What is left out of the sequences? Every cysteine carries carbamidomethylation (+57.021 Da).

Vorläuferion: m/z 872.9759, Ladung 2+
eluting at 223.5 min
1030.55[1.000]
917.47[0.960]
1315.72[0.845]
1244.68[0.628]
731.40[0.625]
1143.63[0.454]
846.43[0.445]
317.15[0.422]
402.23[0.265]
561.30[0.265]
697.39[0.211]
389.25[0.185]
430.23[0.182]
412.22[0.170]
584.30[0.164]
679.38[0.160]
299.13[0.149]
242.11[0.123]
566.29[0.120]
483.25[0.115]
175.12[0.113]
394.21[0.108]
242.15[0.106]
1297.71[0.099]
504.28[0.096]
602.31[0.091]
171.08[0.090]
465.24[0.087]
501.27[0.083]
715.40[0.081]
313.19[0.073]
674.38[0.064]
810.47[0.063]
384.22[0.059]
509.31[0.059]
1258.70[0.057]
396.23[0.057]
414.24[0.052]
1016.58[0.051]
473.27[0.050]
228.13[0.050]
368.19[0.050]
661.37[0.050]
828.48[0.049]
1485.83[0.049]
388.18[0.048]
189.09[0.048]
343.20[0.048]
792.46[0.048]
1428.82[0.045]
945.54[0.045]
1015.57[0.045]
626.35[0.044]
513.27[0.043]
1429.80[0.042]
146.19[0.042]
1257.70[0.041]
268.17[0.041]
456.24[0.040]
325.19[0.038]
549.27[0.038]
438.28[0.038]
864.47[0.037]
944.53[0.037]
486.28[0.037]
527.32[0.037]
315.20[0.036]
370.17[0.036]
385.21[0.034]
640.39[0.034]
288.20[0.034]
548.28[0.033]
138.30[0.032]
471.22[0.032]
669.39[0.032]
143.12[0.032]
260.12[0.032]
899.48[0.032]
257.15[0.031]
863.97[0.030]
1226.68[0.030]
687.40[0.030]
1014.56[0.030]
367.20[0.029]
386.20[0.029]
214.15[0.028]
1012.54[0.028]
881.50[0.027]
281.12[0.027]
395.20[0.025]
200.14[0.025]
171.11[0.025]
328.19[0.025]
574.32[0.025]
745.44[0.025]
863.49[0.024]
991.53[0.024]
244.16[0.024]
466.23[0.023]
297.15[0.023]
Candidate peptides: {"STAGIATLLADGLGDTIR": "98%"}
Mods: none | Theoretical neutral mass: 1743.9367 Da | Error: +0.3 ppm | Bond coverage: 16 of 17 | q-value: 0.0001 | Precursor neutral mass: 1743.937 Da | Order taken from the database: S1-T2
Annotation: 143.12 internal GI-CO, 171.08 b2-H2O, 171.11 internal GI, 175.12 y1, 189.09 b2, 228.13 internal GLG, 242.11 b3-H2O, 242.15 internal AGI, 260.12 b3, 288.20 y2, 299.13 b4-H2O, 313.19 internal AGIA, 317.15 b4, 343.20 internal TAGI, 389.25 y3, 402.23 a5, 412.22 b5-H2O, 430.23 b5, 473.27 a6, 483.25 b6-H2O, 501.27 b6, 504.28 y4, 561.30 y5, 584.30 b7-H2O, 602.31 b7, 674.38 y6, 687.40 a8, 697.39 b8-H2O, 715.40 b8, 731.40 y7, 810.47 b9-H2O, 828.48 b9, 846.43 y8, 863.97 p-H2O++, 864.47 p-H2O++ iso1, 881.50 b10-H2O, 917.47 y9, 1012.54 y10-H2O, 1030.55 y10, 1143.63 y11, 1226.68 y12-H2O, 1244.68 y12, 1297.71 y13-H2O, 1315.72 y13, 1428.82 y14, 1485.83 y15

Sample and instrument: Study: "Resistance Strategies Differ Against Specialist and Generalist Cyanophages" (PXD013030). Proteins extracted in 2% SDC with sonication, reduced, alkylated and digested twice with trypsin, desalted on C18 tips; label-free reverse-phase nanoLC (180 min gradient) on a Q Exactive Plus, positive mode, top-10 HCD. Conditions of this sample: organism: Synechococcus; treatment: cyanophage infection. Protease used: trypsin. Dissociation method: HCD.